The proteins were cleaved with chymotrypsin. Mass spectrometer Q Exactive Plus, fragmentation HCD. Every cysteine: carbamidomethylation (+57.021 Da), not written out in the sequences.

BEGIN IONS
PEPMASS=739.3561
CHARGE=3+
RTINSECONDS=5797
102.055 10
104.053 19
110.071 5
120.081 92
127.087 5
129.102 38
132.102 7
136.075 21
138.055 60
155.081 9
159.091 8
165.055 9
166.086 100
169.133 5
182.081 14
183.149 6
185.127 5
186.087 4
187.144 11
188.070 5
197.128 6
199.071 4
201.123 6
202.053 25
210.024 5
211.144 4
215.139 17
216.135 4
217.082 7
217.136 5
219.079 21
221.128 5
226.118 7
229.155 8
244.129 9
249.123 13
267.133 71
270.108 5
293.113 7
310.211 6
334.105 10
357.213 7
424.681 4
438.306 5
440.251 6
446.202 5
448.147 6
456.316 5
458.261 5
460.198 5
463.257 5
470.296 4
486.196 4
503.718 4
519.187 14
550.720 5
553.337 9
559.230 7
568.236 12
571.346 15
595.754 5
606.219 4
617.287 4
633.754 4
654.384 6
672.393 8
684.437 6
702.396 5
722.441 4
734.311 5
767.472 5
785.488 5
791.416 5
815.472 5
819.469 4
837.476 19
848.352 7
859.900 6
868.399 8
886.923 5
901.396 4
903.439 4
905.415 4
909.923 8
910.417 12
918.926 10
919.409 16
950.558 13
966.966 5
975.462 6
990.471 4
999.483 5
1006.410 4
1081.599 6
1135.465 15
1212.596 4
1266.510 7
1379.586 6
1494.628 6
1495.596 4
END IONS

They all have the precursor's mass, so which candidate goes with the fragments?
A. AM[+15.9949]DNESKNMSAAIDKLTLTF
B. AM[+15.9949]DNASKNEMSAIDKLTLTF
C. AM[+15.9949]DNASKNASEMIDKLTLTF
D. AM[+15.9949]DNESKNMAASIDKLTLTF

Answer: C

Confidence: 0.99
Ion assignments: E immonium 102.06, M immonium 104.05, F immonium 120.08, b2-CH4SO 155.08, y1 166.09, NA internal 186.09, LT-CO internal 187.14, LT-H2O internal 197.13, SE-H2O internal 199.07, LT internal 215.14, SK internal 216.14, SE internal 217.08, b2 219.08, DK internal 244.13, y2-H2O 249.12, y2 267.13, b3-CH4SO 270.11, b3 334.11, IDK internal 357.21, b8++ 424.68, b4 448.15, KLTL internal 456.32, DKLT internal 458.26, b9++ 460.20, y4-H2O 463.26, IDKL internal 470.30, b10++ 503.72, b5 519.19, b11-H2O++ 559.23, b11++ 568.24, b6 606.22, b12++ 633.75, y6 722.44, b7 734.31, y7-H2O 819.47, y7 837.48, b8 848.35, b16-NH3++ 859.90, b16++ 868.40, b17-H2O++ 909.92, b17-NH3++ 910.42, b17++ 918.93, y8 950.56, b18-NH3++ 966.97, b18++ 975.46, y18++ 999.48, b10 1006.41, y9 1081.60, b11 1135.47, b12 1266.51, b13 1379.59, b14 1494.63